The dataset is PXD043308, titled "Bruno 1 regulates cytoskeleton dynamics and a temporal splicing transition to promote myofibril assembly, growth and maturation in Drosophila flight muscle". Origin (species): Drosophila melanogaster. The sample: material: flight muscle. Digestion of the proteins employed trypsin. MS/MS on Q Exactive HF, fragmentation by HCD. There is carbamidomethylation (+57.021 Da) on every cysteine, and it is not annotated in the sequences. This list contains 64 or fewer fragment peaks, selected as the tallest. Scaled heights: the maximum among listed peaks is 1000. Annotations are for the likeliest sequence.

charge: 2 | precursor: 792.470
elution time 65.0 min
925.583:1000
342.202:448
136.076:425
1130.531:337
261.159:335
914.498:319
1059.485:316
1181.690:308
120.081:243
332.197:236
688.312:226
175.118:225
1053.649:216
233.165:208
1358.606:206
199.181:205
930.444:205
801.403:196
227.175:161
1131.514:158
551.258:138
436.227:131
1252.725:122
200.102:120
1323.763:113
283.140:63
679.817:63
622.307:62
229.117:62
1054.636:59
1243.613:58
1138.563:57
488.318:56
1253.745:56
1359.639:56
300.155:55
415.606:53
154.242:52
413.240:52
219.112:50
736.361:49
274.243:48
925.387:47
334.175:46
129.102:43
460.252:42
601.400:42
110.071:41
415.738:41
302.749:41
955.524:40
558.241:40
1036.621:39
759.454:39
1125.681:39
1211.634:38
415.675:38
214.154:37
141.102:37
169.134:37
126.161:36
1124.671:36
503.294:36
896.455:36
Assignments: immonium F 120.08; y1 175.12; internal AAG 200.10; a2 233.17; b2 261.16; b3 332.20; b5 460.25; y4 488.32; y5 601.40; y8 925.58; y9-NH3 1036.62; y9 1053.65; y10 1124.67; y10 isotope 1125.68; y11 1181.69; y12 1252.73; y13 1323.76
Possible sequences:
  LFAAGAQPQVLTLVR 99%
Modifications: none
Molecular formula: C73H122N20O19
Monoisotopic mass: 1582.9195 Da
Bonds covered: 9 of 14
Neutral mass: 1582.925 Da
Order not fixed by the main ion series: L1-F2, P8-V10, T12-V14